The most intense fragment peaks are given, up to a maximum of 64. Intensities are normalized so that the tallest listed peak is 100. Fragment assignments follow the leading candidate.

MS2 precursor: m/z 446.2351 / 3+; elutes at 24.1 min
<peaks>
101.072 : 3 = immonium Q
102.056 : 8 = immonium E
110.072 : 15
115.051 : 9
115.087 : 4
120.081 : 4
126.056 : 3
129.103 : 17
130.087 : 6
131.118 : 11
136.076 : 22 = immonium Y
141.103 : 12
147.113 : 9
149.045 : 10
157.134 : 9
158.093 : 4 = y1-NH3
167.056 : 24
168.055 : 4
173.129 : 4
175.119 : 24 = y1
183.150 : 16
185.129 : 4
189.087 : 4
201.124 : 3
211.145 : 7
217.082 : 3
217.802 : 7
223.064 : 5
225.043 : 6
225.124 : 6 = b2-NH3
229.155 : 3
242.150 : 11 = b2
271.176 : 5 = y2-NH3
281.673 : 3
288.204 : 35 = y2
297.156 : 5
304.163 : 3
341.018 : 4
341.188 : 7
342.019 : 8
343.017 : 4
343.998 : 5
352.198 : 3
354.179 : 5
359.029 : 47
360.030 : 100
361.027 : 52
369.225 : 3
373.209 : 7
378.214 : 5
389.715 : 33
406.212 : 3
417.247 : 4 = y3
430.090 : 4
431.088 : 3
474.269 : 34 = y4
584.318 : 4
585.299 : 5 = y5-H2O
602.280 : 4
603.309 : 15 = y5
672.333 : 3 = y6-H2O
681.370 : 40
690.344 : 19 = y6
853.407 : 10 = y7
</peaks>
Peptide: IQK[+114.0429]YSEGEIR
Confidence: confident
Calculated monoisotopic mass: 1335.6783 Da; Mass error: +3.9 ppm; Explained intensity: 27%; Bonds covered: 8 of 9; Residues the ladder does not order: I1-Q2

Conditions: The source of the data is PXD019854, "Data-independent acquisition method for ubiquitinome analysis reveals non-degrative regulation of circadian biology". The sample was taken from Homo sapiens. The proteins had been digested by trypsin. Instrument: Q Exactive; fragmentation: HCD.